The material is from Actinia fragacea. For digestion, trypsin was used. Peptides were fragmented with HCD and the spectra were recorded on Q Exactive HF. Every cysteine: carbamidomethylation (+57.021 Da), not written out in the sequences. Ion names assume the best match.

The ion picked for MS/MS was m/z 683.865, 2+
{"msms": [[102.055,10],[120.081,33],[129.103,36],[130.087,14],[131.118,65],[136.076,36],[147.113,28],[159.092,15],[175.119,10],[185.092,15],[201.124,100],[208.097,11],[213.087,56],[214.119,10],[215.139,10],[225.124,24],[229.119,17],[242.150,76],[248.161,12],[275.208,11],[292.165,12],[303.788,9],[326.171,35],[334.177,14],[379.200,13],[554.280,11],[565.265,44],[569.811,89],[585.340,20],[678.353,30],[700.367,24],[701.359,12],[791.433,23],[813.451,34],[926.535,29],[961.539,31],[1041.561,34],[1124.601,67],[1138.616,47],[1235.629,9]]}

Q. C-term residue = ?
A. K = lysine.

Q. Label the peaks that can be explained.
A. y1 +K 147.113, y2 +K 275.208, y4 +FY 585.340, y5 +D 700.367, y6 +I 813.451, y7 +I 926.535, y8 +D 1041.561, y9 +P 1138.616, y9++ 569.811, b2 +DI 229.119, b3 +P 326.171, b5 +DI 554.280, y1-H2O 129.103, y1-NH3 130.087, a2 201.124, PD-CO internal 185.092, PD internal 213.087, YK internal 292.165, Imm-F 120.081, Imm-Y 136.076

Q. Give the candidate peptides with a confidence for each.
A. DIPDIIDFYKK
Confidence in the match: 99%

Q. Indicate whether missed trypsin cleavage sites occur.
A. The number of missed sites is 1: after K10.

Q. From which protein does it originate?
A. Adapter molecule crk-like (LOC116308625, A0A6P8J5I7, Actinia tenebrosa), residues 74 to 84.

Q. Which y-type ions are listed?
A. y1, y2, y4, y5, y6, y7, y8 and y9.

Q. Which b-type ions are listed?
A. b2, b3 and b5.